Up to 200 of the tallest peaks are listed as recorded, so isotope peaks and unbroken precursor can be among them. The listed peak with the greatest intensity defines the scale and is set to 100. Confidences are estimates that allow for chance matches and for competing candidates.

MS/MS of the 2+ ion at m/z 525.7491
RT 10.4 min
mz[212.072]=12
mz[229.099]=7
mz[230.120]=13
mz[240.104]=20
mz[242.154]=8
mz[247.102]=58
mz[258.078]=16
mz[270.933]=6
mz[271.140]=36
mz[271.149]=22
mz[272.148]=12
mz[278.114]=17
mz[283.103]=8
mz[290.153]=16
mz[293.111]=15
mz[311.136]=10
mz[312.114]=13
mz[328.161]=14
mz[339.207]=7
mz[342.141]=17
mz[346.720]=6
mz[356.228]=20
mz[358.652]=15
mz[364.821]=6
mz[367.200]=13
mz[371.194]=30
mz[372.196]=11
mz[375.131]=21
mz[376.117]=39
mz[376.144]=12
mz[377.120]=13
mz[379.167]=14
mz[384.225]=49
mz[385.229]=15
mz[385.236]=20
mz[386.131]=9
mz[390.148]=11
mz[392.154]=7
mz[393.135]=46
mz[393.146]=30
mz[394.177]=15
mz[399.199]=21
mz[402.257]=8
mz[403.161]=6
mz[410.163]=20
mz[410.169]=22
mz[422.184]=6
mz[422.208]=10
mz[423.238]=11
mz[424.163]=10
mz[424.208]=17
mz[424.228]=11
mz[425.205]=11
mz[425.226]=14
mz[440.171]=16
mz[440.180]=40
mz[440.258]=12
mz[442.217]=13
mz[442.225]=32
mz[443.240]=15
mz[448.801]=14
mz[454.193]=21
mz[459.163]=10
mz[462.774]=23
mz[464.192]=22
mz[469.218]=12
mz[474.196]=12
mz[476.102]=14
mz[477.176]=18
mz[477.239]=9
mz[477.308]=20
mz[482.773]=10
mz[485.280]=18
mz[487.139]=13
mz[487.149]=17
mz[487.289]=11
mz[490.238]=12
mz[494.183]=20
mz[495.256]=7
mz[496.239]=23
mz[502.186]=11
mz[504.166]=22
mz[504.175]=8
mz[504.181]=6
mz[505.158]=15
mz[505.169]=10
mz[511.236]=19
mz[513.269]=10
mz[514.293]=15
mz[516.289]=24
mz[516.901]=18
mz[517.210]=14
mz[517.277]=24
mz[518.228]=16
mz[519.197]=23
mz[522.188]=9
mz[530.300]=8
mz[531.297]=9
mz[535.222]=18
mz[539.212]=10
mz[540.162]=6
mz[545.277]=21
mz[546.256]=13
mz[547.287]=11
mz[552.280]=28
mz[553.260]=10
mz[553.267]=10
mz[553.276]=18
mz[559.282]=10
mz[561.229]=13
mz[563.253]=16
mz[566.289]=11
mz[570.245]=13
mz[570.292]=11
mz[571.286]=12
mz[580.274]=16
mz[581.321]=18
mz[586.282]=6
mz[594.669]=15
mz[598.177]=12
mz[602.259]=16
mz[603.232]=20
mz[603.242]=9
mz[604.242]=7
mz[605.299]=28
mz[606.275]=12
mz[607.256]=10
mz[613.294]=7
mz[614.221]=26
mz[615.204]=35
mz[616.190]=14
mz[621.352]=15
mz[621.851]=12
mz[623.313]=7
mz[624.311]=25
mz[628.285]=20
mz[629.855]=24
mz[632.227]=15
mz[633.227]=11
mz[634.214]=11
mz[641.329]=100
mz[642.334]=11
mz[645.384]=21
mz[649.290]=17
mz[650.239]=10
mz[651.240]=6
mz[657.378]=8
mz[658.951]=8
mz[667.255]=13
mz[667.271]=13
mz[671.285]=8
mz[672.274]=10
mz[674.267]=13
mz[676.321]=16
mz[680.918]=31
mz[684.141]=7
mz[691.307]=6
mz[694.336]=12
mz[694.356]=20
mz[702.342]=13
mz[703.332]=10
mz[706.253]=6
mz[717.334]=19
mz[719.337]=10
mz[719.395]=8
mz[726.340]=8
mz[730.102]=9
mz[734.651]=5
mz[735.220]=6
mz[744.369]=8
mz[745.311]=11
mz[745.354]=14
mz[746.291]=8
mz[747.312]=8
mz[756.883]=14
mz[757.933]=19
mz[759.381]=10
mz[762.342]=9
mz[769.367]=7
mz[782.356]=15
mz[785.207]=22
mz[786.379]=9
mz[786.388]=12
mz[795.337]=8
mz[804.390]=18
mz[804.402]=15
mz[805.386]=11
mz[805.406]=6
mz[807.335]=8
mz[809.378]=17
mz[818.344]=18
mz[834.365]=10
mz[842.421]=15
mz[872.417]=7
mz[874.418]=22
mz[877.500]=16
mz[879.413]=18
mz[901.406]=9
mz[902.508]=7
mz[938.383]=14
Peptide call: AQALQEYNN [strong]
Calculated mass: 1049.4778 Da; Precursor error: +5.6 ppm; Backbone bonds with an ion: 5 of 8; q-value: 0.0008; Observed mass: 1049.484 Da; Stretches of unproven order: A1-A3
Peak identities:
y2 247.102
y3 410.169
y4 539.212
y5 667.271
b3 271.140
b4 384.225
b6 641.329
b7 804.390
y3-H2O 392.154
y3-NH3 393.135
y4-NH3 522.188
y5-NH3 650.239
y6-H2O 762.342
y7-NH3 834.365
b4-NH3 367.200
b5-NH3 495.256
b6-H2O 623.313
b7-H2O 786.379
b8-NH3 901.406
a4 356.228
b4 isotope 385.229
b6 isotope 642.334
y5-NH3 isotope 651.240
b7 isotope 805.386

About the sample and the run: The sample material stems from Mus musculus. Protease treatment was omitted before the peptides were measured. Instrument used: timsTOF HT.